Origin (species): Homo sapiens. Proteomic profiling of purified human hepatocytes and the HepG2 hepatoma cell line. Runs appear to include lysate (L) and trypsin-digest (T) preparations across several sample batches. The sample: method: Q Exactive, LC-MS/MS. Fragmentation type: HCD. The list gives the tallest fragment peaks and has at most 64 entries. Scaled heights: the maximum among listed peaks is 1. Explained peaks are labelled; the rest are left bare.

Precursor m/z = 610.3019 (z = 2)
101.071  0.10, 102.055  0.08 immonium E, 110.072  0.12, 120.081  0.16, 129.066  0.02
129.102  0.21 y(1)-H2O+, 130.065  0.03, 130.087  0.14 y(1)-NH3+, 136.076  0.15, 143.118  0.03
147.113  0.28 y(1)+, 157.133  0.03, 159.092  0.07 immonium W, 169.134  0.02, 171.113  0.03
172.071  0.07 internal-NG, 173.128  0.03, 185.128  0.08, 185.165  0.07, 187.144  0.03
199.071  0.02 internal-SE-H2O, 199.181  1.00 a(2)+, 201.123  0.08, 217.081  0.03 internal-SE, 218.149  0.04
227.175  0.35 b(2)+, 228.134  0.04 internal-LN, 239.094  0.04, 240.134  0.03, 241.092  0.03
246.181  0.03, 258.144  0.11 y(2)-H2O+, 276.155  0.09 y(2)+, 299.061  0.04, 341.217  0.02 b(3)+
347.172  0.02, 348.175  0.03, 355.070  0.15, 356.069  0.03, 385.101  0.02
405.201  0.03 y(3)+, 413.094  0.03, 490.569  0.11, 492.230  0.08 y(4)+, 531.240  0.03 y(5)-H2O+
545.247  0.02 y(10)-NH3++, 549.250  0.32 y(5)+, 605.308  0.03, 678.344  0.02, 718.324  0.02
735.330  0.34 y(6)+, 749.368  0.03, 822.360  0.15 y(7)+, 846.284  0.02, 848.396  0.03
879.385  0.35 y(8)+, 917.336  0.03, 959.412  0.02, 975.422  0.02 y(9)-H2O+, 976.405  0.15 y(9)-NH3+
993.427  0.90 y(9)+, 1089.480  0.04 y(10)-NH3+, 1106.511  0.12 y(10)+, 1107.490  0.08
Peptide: LLNGSWGSEEK, 99%
Modified residues: none
Monoisotopic mass: 1218.5881 Da
Precursor error: +1.0 ppm
Protein match: Galectin-4 (LGALS4, P56470)
Residues: 251-261
Precursor neutral mass: 1218.589 Da